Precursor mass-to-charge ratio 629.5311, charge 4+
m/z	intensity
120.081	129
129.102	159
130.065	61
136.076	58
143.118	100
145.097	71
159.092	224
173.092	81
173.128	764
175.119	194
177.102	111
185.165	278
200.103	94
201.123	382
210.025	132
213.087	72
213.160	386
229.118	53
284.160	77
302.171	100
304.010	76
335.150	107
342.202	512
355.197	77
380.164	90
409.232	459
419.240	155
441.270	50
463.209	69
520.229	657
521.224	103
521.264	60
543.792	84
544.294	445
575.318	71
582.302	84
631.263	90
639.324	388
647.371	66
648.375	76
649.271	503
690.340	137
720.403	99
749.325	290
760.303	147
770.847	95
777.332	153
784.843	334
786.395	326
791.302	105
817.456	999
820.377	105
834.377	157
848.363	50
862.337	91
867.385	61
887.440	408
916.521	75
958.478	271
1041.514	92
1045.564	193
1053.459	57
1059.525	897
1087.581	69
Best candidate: C[+39.9949]FEKNEAIQAAHDAVAQEGQC[+57.0215]R (moderate)
Peak assignments: 520.229 = y4; 649.271 = y5; 784.843 = b14(2+); 749.325 = b13(2+); 175.119 = y1; 834.377 = b15(2+); 777.332 = y6; 760.303 = y6-NH3; 120.081 = imm. F; 335.150 = y2; 791.302 = b6; 770.847 = y14(2+); 862.337 = b7; 380.164 = y6-H2O(2+); 631.263 = y5-H2O; 463.209 = y3; 848.363 = y7

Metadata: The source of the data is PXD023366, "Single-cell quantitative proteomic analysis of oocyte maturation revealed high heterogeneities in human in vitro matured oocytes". Derived from Homo sapiens. Experimental condition: material: oocyte (single cell); time: metaphase II; treatment: in vitro maturation. Digestion protease: trypsin. Instrument used: Q Exactive HF. Fragmentation used: HCD.